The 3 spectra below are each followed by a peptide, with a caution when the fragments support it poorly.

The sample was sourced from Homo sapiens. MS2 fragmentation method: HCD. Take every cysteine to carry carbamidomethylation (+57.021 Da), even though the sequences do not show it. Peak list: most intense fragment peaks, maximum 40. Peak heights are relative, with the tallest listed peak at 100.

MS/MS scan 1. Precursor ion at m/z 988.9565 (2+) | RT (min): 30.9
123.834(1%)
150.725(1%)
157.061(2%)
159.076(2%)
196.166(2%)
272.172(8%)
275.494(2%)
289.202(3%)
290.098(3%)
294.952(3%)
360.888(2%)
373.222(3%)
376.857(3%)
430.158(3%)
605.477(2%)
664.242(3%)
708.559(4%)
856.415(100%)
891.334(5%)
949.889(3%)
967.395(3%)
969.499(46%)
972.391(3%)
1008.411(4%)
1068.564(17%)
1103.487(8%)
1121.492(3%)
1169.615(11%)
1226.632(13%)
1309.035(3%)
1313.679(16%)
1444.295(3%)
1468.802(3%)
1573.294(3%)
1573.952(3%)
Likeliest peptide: SASSDSESGTVLPEQETPR, 0.99
Peaks accounted for: y7 = 856.415; y8 = 969.499; y9 = 1068.564; y12 = 1313.679; y11 = 1226.632; y10 = 1169.615; y2 = 272.172; b12-H2O = 1103.487; b10-H2O = 891.334; b11 = 1008.411; b12 = 1121.492; b7 = 664.242; y3 = 373.222; int(SSD) = 290.098; b5-H2O = 430.158; b2 = 159.076

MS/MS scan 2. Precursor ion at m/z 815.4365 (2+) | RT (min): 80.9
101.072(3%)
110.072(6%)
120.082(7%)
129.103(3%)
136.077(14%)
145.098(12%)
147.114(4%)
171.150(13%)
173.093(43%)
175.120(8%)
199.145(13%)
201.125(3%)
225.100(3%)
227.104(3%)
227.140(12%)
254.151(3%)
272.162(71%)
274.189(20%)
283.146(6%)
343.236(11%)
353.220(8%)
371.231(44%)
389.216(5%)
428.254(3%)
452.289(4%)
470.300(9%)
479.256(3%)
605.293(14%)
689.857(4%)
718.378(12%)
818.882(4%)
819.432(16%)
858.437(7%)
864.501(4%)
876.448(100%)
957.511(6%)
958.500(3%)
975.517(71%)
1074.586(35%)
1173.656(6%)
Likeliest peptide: [Acetyl]-NKTAVVVGTITDDVR, 0.90
Peaks accounted for: y8 = 876.448; y9 = 975.517; int(TAV) = 272.162; int(TAVV) = 371.231; int(TA) = 173.093; y10 = 1074.586; y2 = 274.189; y7 = 819.432; y5 = 605.293; int(VV) = 199.145; int(VV-CO) = 171.150; y6 = 718.378; int(TA-CO) = 145.098; y1 = 175.120; y8-H2O = 858.437; y9-H2O = 957.511; y11 = 1173.656; y3 = 389.216; int(TAV-H2O) = 254.151; y9-H2O++ = 479.256

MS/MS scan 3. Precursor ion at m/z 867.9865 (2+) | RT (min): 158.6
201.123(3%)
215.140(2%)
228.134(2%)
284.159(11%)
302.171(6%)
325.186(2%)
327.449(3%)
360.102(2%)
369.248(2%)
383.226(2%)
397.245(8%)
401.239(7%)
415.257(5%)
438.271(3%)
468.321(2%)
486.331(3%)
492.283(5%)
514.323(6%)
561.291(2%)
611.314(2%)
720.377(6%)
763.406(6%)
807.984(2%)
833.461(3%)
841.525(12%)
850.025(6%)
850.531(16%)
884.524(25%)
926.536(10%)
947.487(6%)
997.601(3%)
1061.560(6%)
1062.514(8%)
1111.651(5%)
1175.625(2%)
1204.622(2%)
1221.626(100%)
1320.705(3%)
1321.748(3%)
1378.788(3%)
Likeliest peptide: [Carbamyl]-EELVSHIVKWQVPK, 0.60; or LTSLVPFVDAFQLER, 0.20
Peaks accounted for under the best match: y7 = 884.524; b9-NH3 = 1061.560; y8 = 997.601